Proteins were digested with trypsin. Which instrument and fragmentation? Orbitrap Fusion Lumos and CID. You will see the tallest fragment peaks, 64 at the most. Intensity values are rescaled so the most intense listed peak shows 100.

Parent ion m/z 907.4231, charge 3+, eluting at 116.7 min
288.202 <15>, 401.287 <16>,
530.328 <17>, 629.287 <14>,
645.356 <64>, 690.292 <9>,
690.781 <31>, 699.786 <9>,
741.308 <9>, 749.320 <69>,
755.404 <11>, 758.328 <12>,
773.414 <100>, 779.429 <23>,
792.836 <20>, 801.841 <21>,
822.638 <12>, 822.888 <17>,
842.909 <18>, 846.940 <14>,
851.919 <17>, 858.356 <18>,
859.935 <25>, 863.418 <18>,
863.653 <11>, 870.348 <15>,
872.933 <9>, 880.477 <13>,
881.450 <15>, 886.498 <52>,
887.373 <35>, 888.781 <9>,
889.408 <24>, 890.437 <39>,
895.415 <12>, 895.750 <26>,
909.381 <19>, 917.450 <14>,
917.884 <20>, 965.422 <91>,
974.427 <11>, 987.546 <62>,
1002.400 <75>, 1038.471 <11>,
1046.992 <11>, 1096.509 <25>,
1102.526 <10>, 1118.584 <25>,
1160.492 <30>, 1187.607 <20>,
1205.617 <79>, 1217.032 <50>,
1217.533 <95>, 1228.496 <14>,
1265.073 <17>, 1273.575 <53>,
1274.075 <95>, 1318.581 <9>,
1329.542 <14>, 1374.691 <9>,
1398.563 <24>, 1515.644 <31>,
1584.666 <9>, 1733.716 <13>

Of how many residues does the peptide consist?
24 residues in total.

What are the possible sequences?
1. LNSANEEEDPETSVSMTLQDEILR (0.99)

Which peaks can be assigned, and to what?
m/z 288.202: y2
m/z 401.287: y3
m/z 530.328: y4
m/z 645.356: y5
m/z 773.414: y6
m/z 886.498: y7
m/z 987.546: y8
m/z 1118.584: y9
m/z 1205.617: y10
m/z 859.935: y15(2+)
m/z 917.450: y16(2+)
m/z 629.287: b6
m/z 758.328: b7
m/z 887.373: b8
m/z 1002.400: b9
m/z 1228.496: b11
m/z 1329.542: b12
m/z 1515.644: b14
m/z 1733.716: b16
m/z 755.404: y6-18
m/z 1187.607: y10-18
m/z 1374.691: y12-17
m/z 741.308: b7-17
m/z 870.348: b8-17
m/z 1398.563: b13-18
m/z 1584.666: b15-18

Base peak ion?
m/z: 773.414 | Ion: y6 | Description: the last 6 residues (QDEILR), charge 1+